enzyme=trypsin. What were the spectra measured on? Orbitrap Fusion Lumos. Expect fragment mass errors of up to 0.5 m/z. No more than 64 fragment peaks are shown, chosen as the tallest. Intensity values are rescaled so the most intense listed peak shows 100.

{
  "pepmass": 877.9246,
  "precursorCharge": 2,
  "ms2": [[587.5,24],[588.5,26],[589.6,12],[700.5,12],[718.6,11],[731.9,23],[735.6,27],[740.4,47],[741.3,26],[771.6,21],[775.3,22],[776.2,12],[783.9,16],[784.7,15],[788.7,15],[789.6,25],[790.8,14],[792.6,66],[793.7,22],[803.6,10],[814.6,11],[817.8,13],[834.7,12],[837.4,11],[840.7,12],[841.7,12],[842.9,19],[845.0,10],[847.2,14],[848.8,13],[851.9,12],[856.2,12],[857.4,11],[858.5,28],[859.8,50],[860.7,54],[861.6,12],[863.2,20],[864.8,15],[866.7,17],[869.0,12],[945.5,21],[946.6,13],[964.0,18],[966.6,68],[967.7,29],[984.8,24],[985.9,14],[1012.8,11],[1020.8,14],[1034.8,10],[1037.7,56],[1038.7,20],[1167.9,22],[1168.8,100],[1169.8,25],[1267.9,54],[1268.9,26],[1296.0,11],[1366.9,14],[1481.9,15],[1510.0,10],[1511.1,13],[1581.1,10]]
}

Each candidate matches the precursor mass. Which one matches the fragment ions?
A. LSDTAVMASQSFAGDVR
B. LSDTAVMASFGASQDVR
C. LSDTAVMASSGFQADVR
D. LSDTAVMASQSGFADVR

Selected: C, LSDTAVMASSGFQADVR. Matched b and y ions stand at 10 for A, 11 for B, 16 for C and 11 for D.

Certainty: 99%
Fragment annotation:
b6	587.5
y5	588.5
y5 M+1	589.6
b7-18	700.5
b7	718.6
y6	735.6
b8-18	771.6
b8	789.6
b8 M+1	790.8
y7	792.6
y7 M+1	793.7
p-18^2	869.0
b10-18	945.5
b10-18 M+1	946.6
y9	966.6
y9 M+1	967.7
y10	1037.7
y10 M+1	1038.7
b12	1167.9
y11	1168.8
y11 M+1	1169.8
y12	1267.9
y12 M+1	1268.9
b14	1366.9
b15	1481.9
b16	1581.1